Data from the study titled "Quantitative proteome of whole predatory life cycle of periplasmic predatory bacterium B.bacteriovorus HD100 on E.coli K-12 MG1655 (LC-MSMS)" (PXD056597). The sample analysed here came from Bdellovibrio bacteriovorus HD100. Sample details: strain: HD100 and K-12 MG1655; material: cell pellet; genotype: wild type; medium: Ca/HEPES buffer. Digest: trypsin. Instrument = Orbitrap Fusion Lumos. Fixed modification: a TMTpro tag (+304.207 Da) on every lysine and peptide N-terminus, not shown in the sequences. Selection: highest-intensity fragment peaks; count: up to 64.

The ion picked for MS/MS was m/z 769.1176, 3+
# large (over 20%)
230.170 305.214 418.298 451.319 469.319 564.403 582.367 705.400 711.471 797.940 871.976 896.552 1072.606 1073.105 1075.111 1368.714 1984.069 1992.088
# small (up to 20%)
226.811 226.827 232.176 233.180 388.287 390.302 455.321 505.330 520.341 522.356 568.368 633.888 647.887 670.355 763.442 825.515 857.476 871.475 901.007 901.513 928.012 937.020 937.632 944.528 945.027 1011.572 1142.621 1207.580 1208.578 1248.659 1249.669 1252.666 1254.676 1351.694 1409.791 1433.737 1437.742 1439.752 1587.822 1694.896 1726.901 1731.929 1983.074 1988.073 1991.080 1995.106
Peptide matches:
1) ISKPEMDANFLK | confident
PTMs: only the fixed ones
Chemical formula: C86[13C]21H176N18[15N]6O28S
Calculated monoisotopic mass: 2304.3333 Da
Cleavages seen: 10 of 11
Taxon: Bdellovibrio bacteriovorus
Measured neutral mass: 2304.331 Da
Order taken from the database: P4-E5
Assignments: 305.21 intact tag, 390.30 a1, 418.30 b1, 451.32 y1, 469.32 b3++, 505.33 b2, 520.34 SK internal, 564.40 y2, 582.37 b5++, 647.89 b6++, 705.40 b7++, 711.47 y3, 763.44 parent-NH3+++, 797.94 b9++, 825.52 y4, 871.48 b10++, 871.98 b10++ iso1, 896.55 y5, 901.01 y10++, 901.51 y10++ iso1, 928.01 b11++, 937.63 b3, 944.53 y11++, 945.03 y11++ iso1, 1011.57 y6, 1142.62 y7, 1351.69 y9-NH3, 1368.71 y9, 1409.79 b7